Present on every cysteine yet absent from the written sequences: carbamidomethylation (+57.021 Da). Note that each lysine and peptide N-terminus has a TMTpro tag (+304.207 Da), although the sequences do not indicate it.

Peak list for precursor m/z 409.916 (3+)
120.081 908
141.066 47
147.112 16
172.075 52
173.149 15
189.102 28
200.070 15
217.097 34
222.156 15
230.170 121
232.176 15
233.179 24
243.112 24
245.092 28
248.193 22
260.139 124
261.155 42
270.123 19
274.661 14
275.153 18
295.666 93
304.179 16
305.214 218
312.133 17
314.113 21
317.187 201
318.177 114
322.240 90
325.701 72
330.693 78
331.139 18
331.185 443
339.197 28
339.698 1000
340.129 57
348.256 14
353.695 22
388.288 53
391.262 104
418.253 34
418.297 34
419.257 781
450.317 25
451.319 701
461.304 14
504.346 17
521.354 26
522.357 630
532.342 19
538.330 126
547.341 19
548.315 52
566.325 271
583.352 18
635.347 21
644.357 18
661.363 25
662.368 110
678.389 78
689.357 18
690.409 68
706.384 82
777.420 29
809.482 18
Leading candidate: GGFGPGK
Match probability: 70%
Other candidates: anything else, probability 30%
Neutral mass: 1226.726 Da
Annotated peaks:
120.081 908 immonium F
141.066 47 n/a
147.112 16 n/a
172.075 52 n/a
173.149 15 n/a
189.102 28 n/a
200.070 15 n/a
217.097 34 n/a
222.156 15 n/a
230.170 121 n/a
232.176 15 n/a
233.179 24 n/a
243.112 24 n/a
245.092 28 n/a
248.193 22 n/a
260.139 124 n/a
261.155 42 n/a
270.123 19 n/a
274.661 14 n/a
275.153 18 n/a
295.666 93 n/a
304.179 16 n/a
305.214 218 tag ion
312.133 17 n/a
314.113 21 n/a
317.187 201 n/a
318.177 114 n/a
322.240 90 n/a
325.701 72 n/a
330.693 78 n/a
331.139 18 n/a
331.185 443 n/a
339.197 28 n/a
339.698 1000 n/a
340.129 57 n/a
348.256 14 n/a
353.695 22 n/a
388.288 53 n/a
391.262 104 a2
418.253 34 n/a
418.297 34 n/a
419.257 781 b2
450.317 25 n/a
451.319 701 y1
461.304 14 n/a
504.346 17 n/a
521.354 26 n/a
522.357 630 n/a
532.342 19 n/a
538.330 126 a3
547.341 19 n/a
548.315 52 b3-18
566.325 271 b3
583.352 18 n/a
635.347 21 n/a
644.357 18 n/a
661.363 25 n/a
662.368 110 n/a
678.389 78 n/a
689.357 18 n/a
690.409 68 n/a
706.384 82 n/a
777.420 29 b6
809.482 18 y5

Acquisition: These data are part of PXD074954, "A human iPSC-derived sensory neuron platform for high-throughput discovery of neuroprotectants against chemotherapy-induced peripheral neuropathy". Sample from Homo sapiens. Recorded for this sample: run type: fraction series; extract: Fe-NTA phosphopeptide enrichment; fraction: 16. Digestion was done with trypsin. Note that the data were acquired on Orbitrap Ascend with HCD fragmentation.